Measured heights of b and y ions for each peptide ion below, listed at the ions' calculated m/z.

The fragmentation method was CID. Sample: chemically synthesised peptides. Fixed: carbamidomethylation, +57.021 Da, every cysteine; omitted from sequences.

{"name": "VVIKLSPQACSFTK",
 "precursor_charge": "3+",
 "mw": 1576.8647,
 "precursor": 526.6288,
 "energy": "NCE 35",
 "mass": [199.144,248.160,277.207,312.228,321.649,357.168,369.250,395.229,433.279,440.323,468.797,469.724,482.261,513.240,548.813,553.407,569.782,592.329,633.829,640.439,642.292,665.863,690.371,713.329,716.387,737.492,739.905,841.387,865.551,936.588,938.440,1025.472,1138.556],
 "intensity": [9.1,0.6,0.2,0.7,1.2,2.6,0.4,1.2,9.9,0.9,5.4,9.5,3.8,2.3,1.4,1.3,0.8,0.4,3.7,5.3,6.5,0.6,100.0,10.7,2.8,0.8,6.3,0.9,0.9,0.6,0.3,0.3,0.1],
 "assignment": ["b2","y2","b5++","b3","y5++","y6++","b7++","y3","b8++","b4","b9++","y8++","y4","y9++","b10++","b5","y10++","b11++","y11++","b6","y5","b12++","y12++","y6","b13++","b7","y13++","y7","b8","b9","y8","y9","y10"]}

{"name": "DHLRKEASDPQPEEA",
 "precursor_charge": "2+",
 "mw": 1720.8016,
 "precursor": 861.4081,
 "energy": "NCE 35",
 "mass": [253.093,348.140,366.177,425.730,445.193,469.246,522.278,526.760,573.251,639.315,650.373,670.304,678.823,687.842,735.365,752.363,779.416,785.331,803.895,816.884,850.453,872.363,937.485,943.400,1052.512,1072.443,1149.565,1200.538,1277.623,1356.639,1469.723,1503.719],
 "intensity": [0.3,0.5,0.8,0.1,33.8,0.2,1.5,0.5,0.7,3.8,2.1,58.2,1.2,1.5,1.7,7.8,4.1,2.7,45.2,20.1,3.0,0.3,16.4,2.6,100.0,0.8,0.8,1.4,21.0,1.3,0.4,0.1],
 "assignment": ["b2","y3","b3","b7++","y4","b8++","b4","b9++","y5","b11++","b5","y6","y12++","b12++","y13++","b13++","b6","y7","y14++","b14++","b7","y8","b8","y9","b9","y10","b10","y11","b11","y12","y13","b13"]}

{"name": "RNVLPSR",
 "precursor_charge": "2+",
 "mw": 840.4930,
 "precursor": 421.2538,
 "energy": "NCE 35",
 "mass": [175.119,242.156,262.151,271.151,286.182,290.682,334.198,343.203,359.204,370.220,472.288,483.304,571.356,580.357,667.389,685.399],
 "intensity": [43.6,2.2,1.6,6.1,0.5,1.0,0.6,7.9,24.2,14.8,18.5,100.0,24.9,2.2,52.5,60.8],
 "assignment": ["y1","b4++","y2","b2","y5++","b5++","b6++","y6++","y3","b3","y4","b4","y5","b5","b6","y6"]}

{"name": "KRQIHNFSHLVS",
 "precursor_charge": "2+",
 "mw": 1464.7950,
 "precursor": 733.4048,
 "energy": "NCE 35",
 "mass": [285.203,318.202,345.184,389.228,402.206,413.262,455.261,506.278,526.346,527.277,542.293,574.807,591.307,631.349,663.405,669.357,680.883,689.362,777.448,803.405,924.516,940.464,1011.548,1053.548,1148.607,1181.606,1261.691,1337.707,1360.760],
 "intensity": [0.6,0.5,0.1,0.4,0.2,0.4,1.7,0.3,2.7,1.2,2.2,13.6,0.7,67.6,10.5,4.6,100.0,4.5,3.8,3.1,6.9,3.8,2.0,0.6,0.6,0.8,0.7,2.2,0.1],
 "assignment": ["b2","y3","y6++","b6++","y7++","b3","y4","b8++","b4","y9++","y5","b9++","y10++","b10++","b5","y11++","b11++","y6","b6","y7","b7","y8","b8","y9","b9","y10","b10","y11","b11"]}

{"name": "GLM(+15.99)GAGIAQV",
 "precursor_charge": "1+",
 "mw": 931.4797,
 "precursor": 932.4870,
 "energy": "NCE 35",
 "mass": [317.182,318.148,375.170,430.266,446.207,487.287,503.228,558.325,615.346,616.312,687.349,762.381,815.408,875.466],
 "intensity": [1.9,0.7,0.3,0.9,10.1,8.3,12.9,3.6,22.2,70.8,77.3,26.0,100.0,0.6],
 "assignment": ["y3","b3","b4","y4","b5","y5","b6","y6","y7","b7","b8","y8","b9","y9"]}

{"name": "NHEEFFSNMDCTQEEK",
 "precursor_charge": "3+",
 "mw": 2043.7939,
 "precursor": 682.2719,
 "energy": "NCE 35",
 "mass": [203.103,252.109,255.601,267.132,276.155,329.135,381.152,397.671,402.669,405.198,446.185,455.185,503.207,510.194,520.705,533.257,568.727,577.726,621.242,626.240,634.304,657.263,694.776,706.256,756.780,768.311,794.335,804.331,820.809,832.832,885.330,891.363,909.362,949.851,965.883,1005.406,1040.402,1136.447,1154.445,1241.477,1251.474,1388.546,1411.504,1640.610],
 "intensity": [0.4,1.2,0.3,0.5,8.8,0.5,1.1,8.0,8.1,18.5,10.0,17.1,17.8,5.3,19.9,17.0,45.2,24.1,25.5,43.7,34.3,22.0,5.7,19.3,9.4,3.1,44.5,35.5,36.4,0.5,38.5,23.6,100.0,63.9,0.8,35.4,14.0,10.8,4.1,1.8,5.4,0.1,0.3,0.1],
 "assignment": ["y3++","b2","b4++","y4++","y2","b5++","b3","y6++","b6++","y3","b7++","y7++","b8++","b4","y8++","y4","b9++","y9++","y10++","b10++","y5","b5","y11++","b11++","b12++","y12++","y6","b6","b13++","y13++","b14++","b7","y7","b15++","y15++","b8","y8","b9","y9","y10","b10","y11","b11","b13"]}

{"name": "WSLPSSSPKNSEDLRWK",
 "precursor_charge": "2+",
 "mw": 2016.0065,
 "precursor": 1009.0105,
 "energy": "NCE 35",
 "mass": [333.192,387.203,484.255,489.293,524.265,571.287,586.291,588.312,602.377,636.838,650.812,658.320,680.354,708.326,717.404,723.870,745.352,764.868,767.386,815.913,842.918,846.447,872.455,915.971,933.479,935.958,970.499,1047.522,1084.542,1171.574,1175.617,1272.670,1300.617,1359.702,1415.644,1446.734,1528.728,1533.766,1630.818,1684.829,1743.902,1830.934,1870.908],
 "intensity": [1.2,0.8,0.5,2.1,0.3,0.6,0.9,1.4,62.6,2.7,0.6,1.4,1.5,0.7,8.6,3.8,2.2,0.8,3.6,100.0,6.7,3.2,28.2,9.3,8.7,19.0,3.1,12.7,2.7,1.1,2.6,41.8,7.2,13.8,56.7,7.0,3.8,4.1,19.9,2.2,0.6,0.1,0.1],
 "assignment": ["y2","b3","b4","y3","y8++","b5","b11++","y9++","y4","y10++","b12++","b6","y11++","b13++","y5","y12++","b7","b14++","y13++","y14++","b15++","y6","y15++","y16++","y7","b16++","b9","y8","b10","b11","y9","y10","b12","y11","b13","y12","b14","y13","y14","b15","y15","y16","b16"]}

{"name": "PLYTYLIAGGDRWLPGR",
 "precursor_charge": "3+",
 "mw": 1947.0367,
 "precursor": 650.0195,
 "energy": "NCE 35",
 "mass": [211.144,232.140,314.682,329.193,374.207,392.732,442.277,450.246,475.255,478.757,542.786,599.328,628.357,638.318,655.870,660.851,737.402,751.403,753.891,784.458,787.926,810.433,864.487,869.457,887.470,899.485,925.999,935.524,956.506,992.545,1013.528,1049.567,1084.565,1164.594,1320.695,1506.774,1619.858],
 "intensity": [4.0,0.1,0.1,1.5,3.5,3.3,0.6,0.4,1.9,1.0,8.0,6.0,2.1,3.3,3.1,0.4,8.8,1.9,0.5,1.1,32.9,0.7,1.1,100.0,0.2,0.1,13.0,1.0,0.2,0.2,0.1,0.1,0.1,0.1,0.1,0.1,0.1],
 "assignment": ["b2","y2","y5++","y3","b3","y6++","y4","y7++","b4","y8++","y10++","y11++","y5","b5","y12++","b12++","y13++","b6","b13++","y6","y14++","b14++","b7","y15++","b16++","y7","y16++","b8","y8","b9","y9","b10","y10","b11","b12","b13","b14"]}

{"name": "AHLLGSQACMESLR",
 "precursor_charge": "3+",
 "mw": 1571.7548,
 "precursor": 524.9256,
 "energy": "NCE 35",
 "mass": [175.119,188.121,209.103,218.139,246.650,252.642,288.203,290.166,318.163,322.187,354.195,375.235,389.714,398.178,433.697,435.271,469.729,492.293,497.726,504.278,535.250,541.242,569.753,579.325,599.771,626.295,635.318,643.287,682.837,699.829,707.383,751.366,778.421,795.349,866.386,938.451,1069.492,1285.566],
 "intensity": [9.5,0.9,1.7,2.5,2.2,2.1,11.3,1.8,20.8,3.9,19.6,60.9,65.2,85.1,50.0,11.9,62.9,16.9,39.2,94.1,29.8,3.3,8.0,20.3,53.7,5.5,100.0,20.7,4.9,15.4,31.0,3.2,32.4,73.4,32.2,10.6,1.9,0.2],
 "assignment": ["y1","y3++","b2","b4++","b5++","y4++","y2","b6++","y5++","b3","b7++","y3","b8++","y6++","y7++","b4","b9++","b5","y8++","y4","b10++","y9++","y10++","b6","b11++","y11++","y5","b12++","y12++","b13++","b7","y13++","b8","y6","y7","b9","b10","b12"]}

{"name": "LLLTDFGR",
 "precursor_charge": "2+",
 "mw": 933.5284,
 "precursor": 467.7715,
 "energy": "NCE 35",
 "mass": [175.119,227.175,232.140,247.622,298.145,340.259,354.687,379.209,411.229,441.307,494.236,556.334,595.283,703.403,708.367,760.424,821.452],
 "intensity": [0.4,42.0,1.1,0.2,0.7,10.8,8.6,6.1,1.7,5.3,11.0,3.6,36.3,0.7,100.0,0.3,2.9],
 "assignment": ["y1","b2","y2","y4++","y5++","b3","y6++","y3","y7++","b4","y4","b5","y5","b6","y6","b7","y7"]}